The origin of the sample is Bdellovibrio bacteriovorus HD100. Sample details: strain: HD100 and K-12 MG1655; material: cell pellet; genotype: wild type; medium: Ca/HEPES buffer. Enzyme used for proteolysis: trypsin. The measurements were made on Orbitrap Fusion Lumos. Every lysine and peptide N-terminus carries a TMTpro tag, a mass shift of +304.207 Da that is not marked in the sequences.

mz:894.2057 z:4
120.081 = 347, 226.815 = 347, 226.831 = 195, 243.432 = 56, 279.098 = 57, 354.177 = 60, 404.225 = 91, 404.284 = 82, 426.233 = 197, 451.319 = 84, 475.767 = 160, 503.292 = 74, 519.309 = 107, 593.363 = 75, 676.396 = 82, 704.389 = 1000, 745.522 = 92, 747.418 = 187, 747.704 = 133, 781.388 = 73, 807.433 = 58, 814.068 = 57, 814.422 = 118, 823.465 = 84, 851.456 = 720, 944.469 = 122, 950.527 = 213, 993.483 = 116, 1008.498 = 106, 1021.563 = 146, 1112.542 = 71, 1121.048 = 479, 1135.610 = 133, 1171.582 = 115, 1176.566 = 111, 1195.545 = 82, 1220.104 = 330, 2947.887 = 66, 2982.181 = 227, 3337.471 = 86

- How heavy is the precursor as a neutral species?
  3572.794 Da, obtained as 4 × (m/z − 1.00728).

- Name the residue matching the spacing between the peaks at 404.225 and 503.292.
  The gap comes to 99.067. The residue that fits is valine (V), residue mass 99.068.

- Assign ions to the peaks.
  - 120.081: imm(F)
- 354.177: internal-PQQ
- 404.225: y4
- 404.284: b1
- 503.292: y5
- 519.309: b2
- 676.396: a4
- 704.389: b4
- 747.418: y7
- 747.704: y17 3+
- 781.388: y18 3+
- 814.422: y12 2+
- 823.465: a5
- 851.456: b5
- 944.469: y14 2+
- 950.527: b6
- 993.483: y9
- 1008.498: y15 2+
- 1021.563: b7
- 1112.542: y17-NH3 2+
- 1121.048: y17 2+
- 1135.610: b8
- 1171.582: y18 2+
- 1195.545: y11
- 1220.104: y19 2+

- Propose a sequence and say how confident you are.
  VDGQFVANPTPQQMEKSDMDMIVAGTR, almost certain, 99%

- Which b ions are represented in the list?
  b1, b2, b4, b5, b6, b7 and b8.